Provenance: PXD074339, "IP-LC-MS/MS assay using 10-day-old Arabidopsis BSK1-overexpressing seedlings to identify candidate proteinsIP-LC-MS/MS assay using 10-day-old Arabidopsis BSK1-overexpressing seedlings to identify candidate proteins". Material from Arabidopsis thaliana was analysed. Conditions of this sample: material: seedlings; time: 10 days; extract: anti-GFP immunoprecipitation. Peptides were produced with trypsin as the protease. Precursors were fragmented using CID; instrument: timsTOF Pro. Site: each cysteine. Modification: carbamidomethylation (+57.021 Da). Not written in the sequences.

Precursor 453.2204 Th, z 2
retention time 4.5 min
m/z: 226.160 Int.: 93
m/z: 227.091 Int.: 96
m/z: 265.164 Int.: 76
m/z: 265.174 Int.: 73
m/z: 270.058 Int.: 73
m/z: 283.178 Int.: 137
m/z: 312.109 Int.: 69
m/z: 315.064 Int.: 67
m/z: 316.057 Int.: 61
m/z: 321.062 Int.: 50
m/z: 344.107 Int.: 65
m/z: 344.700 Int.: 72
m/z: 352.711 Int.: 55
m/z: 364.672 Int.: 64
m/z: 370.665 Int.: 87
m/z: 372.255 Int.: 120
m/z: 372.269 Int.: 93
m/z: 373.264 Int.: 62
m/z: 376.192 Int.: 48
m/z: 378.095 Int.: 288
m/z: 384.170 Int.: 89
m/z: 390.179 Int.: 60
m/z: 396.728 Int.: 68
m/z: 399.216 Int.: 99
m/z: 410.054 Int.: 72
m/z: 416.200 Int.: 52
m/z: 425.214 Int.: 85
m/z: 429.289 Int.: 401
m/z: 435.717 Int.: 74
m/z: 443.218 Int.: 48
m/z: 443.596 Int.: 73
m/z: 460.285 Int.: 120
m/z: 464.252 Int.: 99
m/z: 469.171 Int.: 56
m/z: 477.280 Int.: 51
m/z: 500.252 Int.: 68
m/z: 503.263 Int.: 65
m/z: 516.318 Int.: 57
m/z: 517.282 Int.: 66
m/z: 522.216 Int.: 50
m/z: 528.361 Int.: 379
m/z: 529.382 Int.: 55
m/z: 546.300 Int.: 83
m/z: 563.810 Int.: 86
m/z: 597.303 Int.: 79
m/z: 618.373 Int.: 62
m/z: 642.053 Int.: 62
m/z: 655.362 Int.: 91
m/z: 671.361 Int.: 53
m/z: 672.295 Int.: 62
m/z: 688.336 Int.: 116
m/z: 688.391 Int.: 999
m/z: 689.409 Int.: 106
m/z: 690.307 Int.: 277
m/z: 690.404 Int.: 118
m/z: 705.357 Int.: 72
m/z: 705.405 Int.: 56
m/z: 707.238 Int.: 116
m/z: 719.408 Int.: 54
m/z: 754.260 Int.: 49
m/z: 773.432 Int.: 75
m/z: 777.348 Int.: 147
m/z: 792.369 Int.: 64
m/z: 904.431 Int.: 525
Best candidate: GCCVGPKK (very likely, 95%)
Theoretical neutral mass: 904.4259 Da
Mass error: +0.4 ppm
Backbone bonds with an ion: 4 of 7
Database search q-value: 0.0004
Measured neutral mass: 904.426 Da
Identified fragments: 283.18 [int(GPK)], 344.70 [y6(2+)], 372.27 [y3], 378.10 [b3], 416.20 [y7-NH3(2+)], 429.29 [y4], 528.36 [y5], 671.36 [y6-NH3], 688.39 [y6]